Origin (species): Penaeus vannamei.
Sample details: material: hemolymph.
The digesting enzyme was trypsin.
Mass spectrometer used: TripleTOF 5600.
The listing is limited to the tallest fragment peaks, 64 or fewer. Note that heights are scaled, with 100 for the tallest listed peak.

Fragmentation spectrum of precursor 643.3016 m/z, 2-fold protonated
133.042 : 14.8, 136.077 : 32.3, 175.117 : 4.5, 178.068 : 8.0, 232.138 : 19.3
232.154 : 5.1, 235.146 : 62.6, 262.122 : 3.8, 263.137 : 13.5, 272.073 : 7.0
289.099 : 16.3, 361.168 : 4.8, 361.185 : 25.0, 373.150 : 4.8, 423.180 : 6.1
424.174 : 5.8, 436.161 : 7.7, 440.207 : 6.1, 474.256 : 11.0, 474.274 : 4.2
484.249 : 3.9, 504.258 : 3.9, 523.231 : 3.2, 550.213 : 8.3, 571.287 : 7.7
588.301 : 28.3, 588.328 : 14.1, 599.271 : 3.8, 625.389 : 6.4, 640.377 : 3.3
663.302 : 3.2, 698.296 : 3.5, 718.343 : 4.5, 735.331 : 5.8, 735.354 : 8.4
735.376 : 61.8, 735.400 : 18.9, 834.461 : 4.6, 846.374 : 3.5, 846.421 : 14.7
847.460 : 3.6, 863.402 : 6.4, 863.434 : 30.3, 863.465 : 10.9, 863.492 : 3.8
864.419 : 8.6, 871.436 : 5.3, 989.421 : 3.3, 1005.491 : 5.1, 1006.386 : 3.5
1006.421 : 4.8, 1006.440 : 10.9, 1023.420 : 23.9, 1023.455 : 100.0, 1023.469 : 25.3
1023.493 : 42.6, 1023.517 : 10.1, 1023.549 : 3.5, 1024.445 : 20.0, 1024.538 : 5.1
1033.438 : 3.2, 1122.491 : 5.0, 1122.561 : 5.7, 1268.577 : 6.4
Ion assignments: 175.117: y1 +R | 232.138: y2 +G | 361.185: y3 +E | 474.274: y4 +I | 588.301: y5 +N | 735.376: y6 +F | 863.434: y7 +Q | 1023.469: y8 +C[Carbamidomethyl] | 263.137: b2 +YV | 698.296: b5 +C[Carbamidomethyl]QF | 571.287: y5-NH3 | 718.343: y6-NH3 | 846.421: y7-NH3 | 1006.440: y8-NH3 | 235.146: a2 | 436.161: int C[Carbamidomethyl]QF | 133.042: imm C(cam) | 136.077: imm Y
Shortlist: {"YVC[Carbamidomethyl]QFNIEGR": "99%"}
Monoisotopic mass: 1284.5921 Da
Explained intensity: 45%
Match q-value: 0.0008
Source protein: Plexin-A4 (C7M84_004198, A0A3R7QT60)
Protein positions: 818-827
Taxon: Penaeus vannamei